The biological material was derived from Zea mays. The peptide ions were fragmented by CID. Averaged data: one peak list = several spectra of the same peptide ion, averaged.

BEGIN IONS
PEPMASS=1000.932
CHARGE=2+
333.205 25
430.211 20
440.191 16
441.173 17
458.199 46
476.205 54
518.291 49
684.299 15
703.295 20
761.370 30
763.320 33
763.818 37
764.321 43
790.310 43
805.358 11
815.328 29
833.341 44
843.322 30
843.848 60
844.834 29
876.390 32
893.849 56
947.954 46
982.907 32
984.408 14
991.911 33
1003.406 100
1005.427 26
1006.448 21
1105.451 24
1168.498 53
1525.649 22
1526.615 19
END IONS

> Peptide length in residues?
16 residues.

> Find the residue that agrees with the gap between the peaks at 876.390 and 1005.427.
The step is 129.037; glutamate (E) has residue mass 129.043 and matches it.

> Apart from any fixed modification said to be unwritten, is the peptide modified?
Yes. To be listed: carbamidomethylation on C4.

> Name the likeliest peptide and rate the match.
LTTC[+57.0215]PEMYEDQDTLER
Certainty: very high

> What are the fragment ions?
- y4, 518.291
- y6, 761.370
- y7, 876.390
- y8, 1005.427
- y9, 1168.498
- y12, 1525.649
- y12²⁺, 763.320
- y13²⁺, 843.322
- y14²⁺, 893.849
- b4, 476.205
- b7, 833.341
- b4-H2O, 458.199
- b6-H2O, 684.299
- b7-H2O, 815.328
- a7, 805.358
- prec-H2O²⁺, 991.911
- y12²⁺ M+1, 763.818
- y12²⁺ M+2, 764.321
- y8 M+1, 1006.448

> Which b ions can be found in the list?
b4 and b7.

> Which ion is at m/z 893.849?
m/z 893.849: y14²⁺, the last 14 residues (TCPEMYEDQDTLER), charge 2+.

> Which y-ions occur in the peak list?
y4, y6, y7, y8, y9, y12, y13 and y14.